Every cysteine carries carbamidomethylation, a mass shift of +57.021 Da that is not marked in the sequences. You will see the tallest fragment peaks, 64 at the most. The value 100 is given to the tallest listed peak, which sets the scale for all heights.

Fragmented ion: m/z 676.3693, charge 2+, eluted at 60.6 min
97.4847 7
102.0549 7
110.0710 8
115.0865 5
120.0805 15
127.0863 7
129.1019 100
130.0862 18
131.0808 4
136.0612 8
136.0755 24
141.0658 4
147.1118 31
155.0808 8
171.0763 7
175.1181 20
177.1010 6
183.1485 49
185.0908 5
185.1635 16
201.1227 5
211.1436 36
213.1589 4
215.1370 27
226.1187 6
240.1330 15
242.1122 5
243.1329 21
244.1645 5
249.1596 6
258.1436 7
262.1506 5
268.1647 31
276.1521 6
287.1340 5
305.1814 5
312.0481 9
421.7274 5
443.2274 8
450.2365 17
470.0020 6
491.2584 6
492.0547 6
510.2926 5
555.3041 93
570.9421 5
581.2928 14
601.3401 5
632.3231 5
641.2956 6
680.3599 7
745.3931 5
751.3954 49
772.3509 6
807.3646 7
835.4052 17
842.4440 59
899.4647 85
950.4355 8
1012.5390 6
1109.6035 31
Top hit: LEPLGPGSSGRPGK
Estimated probability: 99%
Alternatives: none
Modifications: none | Mass error: -1.1 ppm | Bonds covered: 6 of 13
Peaks accounted for: 102.0549 = E immonium | 127.0863 = int GP-CO | 129.1019 = y1-H2O | 130.0862 = y1-NH3 | 147.1118 = y1 | 155.0808 = int GP | 183.1485 = int PL-CO | 211.1436 = int PL | 215.1370 = a2 | 242.1122 = int PGS | 243.1329 = b2 | 268.1647 = int PLG | 421.7274 = y9++ | 450.2365 = y10++ | 510.2926 = b5 | 555.3041 = y12++ | 601.3401 = y6 | 745.3931 = y8 | 751.3954 = b8 | 842.4440 = y9 | 899.4647 = y10 | 1109.6035 = y12

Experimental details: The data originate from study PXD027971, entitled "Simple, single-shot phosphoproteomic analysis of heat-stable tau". Species in the dataset: Macaca mulatta and Rattus norvegicus. Recorded for this sample: material: dorsolateral prefrontal cortex; time: 15.5 years of age; age group: young; extract: heat-stable fraction, total lysate (unenriched). For digestion, trypsin was used. Mass spectrometer used: Q Exactive.